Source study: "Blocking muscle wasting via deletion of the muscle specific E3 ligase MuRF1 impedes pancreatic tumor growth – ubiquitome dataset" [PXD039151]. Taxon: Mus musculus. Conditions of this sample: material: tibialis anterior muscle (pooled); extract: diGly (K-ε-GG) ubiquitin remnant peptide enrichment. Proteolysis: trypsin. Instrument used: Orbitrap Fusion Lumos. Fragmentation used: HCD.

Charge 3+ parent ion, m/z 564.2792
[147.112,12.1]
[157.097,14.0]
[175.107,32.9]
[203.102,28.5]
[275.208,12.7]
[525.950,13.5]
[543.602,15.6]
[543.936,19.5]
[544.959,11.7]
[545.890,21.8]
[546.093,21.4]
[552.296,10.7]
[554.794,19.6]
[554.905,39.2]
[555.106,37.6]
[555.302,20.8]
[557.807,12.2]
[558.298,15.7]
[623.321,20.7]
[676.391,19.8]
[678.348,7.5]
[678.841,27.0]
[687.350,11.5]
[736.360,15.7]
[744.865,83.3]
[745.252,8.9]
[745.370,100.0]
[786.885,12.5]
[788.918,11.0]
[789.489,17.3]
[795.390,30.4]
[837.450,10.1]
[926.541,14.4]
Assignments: 147.11: y1 | 175.11: a2 | 203.10: b2 | 275.21: y2 | 557.81: y10(2+) | 623.32: y11(2+) | 676.39: y6 | 678.35: y12-H2O(2+) | 678.84: y12-NH3(2+) | 687.35: y12(2+) | 736.36: y13-NH3(2+) | 744.87: y13(2+) | 745.37: y13(2+) isotope | 786.89: y14-NH3(2+) | 789.49: y7 | 795.39: y14(2+) | 926.54: y8
Proposed sequence: TTDQMGMHISSQVKK
How sure: near certain, 99%
Molecular formula: C69H119N21O24S2
Theoretical neutral mass: 1689.8178 Da
Error: -1.2 ppm
Bond coverage: 10 of 14
Protein match: Titin (Ttn, A2ASS6)
Position in protein: 780-794
Species: Mus musculus
Neutral mass: 1689.816 Da